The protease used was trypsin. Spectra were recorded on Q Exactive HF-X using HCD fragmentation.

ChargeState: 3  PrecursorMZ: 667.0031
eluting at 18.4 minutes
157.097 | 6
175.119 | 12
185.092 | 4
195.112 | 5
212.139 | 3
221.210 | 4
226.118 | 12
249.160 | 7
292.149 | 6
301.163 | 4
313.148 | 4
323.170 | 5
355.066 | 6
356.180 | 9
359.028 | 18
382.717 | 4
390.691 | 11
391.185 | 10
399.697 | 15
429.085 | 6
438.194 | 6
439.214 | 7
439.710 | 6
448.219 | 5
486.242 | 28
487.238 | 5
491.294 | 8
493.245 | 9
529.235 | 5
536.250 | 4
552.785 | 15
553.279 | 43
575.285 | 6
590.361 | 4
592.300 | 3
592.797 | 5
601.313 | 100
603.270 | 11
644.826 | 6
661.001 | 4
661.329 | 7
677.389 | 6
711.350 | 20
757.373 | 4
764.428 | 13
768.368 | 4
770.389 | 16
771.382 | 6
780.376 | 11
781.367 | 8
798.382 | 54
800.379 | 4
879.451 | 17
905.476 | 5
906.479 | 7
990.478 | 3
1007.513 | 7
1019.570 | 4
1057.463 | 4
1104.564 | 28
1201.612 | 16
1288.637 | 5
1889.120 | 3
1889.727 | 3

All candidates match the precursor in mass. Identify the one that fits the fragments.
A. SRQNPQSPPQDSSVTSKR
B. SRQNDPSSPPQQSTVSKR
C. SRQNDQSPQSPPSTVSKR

(A)
Matches (b and y ions) = 22 for A, 5 for B and 5 for C.

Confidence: almost certain, 99%
Peak identities: int. SP-CO at 157.097 | y1 at 175.119 | int. SP at 185.092 | int. PP at 195.112 | int. PQ at 226.118 | b5++ at 292.149 | int. PQS at 313.148 | int. PPQ at 323.170 | b6++ at 356.180 | y7++ at 382.717 | b7-H2O++ at 390.691 | b7-NH3++ at 391.185 | b7++ at 399.697 | int. PPQD at 438.194 | b8-H2O++ at 439.214 | b8-NH3++ at 439.710 | b8++ at 448.219 | b4 at 486.242 | y4 at 491.294 | y10++ at 552.785 | y5 at 590.361 | y11-H2O++ at 592.300 | y11-NH3++ at 592.797 | y11++ at 601.313 | y12++ at 644.826 | precursor-H2O+++ at 661.001 | precursor-NH3+++ at 661.329 | y6 at 677.389 | b6 at 711.350 | y14++ at 757.373 | y7 at 764.428 | a7 at 770.389 | b7-H2O at 780.376 | b7-NH3 at 781.367 | b7 at 798.382 | y8 at 879.451 | y9-NH3 at 990.478 | y9 at 1007.513 | y10 at 1104.564 | y11 at 1201.612 | y12 at 1288.637